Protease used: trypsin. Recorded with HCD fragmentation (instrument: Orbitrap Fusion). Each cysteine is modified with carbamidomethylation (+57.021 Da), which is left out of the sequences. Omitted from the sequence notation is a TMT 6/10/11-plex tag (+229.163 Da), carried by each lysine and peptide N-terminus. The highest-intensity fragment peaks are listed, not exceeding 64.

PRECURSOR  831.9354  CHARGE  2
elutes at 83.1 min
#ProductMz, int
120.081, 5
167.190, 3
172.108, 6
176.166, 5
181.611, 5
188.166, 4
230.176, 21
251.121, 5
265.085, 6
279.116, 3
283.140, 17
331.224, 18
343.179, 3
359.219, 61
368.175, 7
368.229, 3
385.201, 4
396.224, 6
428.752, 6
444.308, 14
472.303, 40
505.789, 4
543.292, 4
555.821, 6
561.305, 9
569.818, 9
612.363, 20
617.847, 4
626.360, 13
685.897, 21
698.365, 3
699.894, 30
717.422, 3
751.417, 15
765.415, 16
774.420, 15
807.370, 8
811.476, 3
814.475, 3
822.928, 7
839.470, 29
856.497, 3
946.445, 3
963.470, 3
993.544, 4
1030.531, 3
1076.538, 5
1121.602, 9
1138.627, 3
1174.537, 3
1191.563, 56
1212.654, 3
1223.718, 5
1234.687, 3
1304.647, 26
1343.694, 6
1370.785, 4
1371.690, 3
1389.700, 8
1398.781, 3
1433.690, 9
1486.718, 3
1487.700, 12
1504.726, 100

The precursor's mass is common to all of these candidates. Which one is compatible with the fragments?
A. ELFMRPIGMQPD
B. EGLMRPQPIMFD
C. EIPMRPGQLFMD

(C)
Matched fragment ions of the b and y series: 5 for A, 6 for B and 15 for C.

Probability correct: 99%
Assignments: 120.081 -> imm(F); 251.121 -> FM-CO internal; 265.085 -> y2+; 279.116 -> FM internal; 283.140 -> PGQ internal; 331.224 -> a1+; 359.219 -> b1+; 385.201 -> PMR internal; 396.224 -> PGQL internal; 444.308 -> a2+; 472.303 -> b2+; 505.789 -> b7++; 543.292 -> PGQLF internal; 561.305 -> b8-NH3++; 569.818 -> b8++; 617.847 -> b9-NH3++; 626.360 -> b9++; 699.894 -> b10++; 765.415 -> b11++; 807.370 -> y7+; 822.928 -> p-H2O++; 839.470 -> b5-NH3+; 856.497 -> b5+; 946.445 -> y8-NH3+; 963.470 -> y8+; 993.544 -> b7-NH3+; 1121.602 -> b8-NH3+; 1138.627 -> b8+; 1174.537 -> y10-NH3+; 1191.563 -> y10+; 1234.687 -> b9-NH3+; 1304.647 -> y11+; 1370.785 -> a10+; 1398.781 -> b10+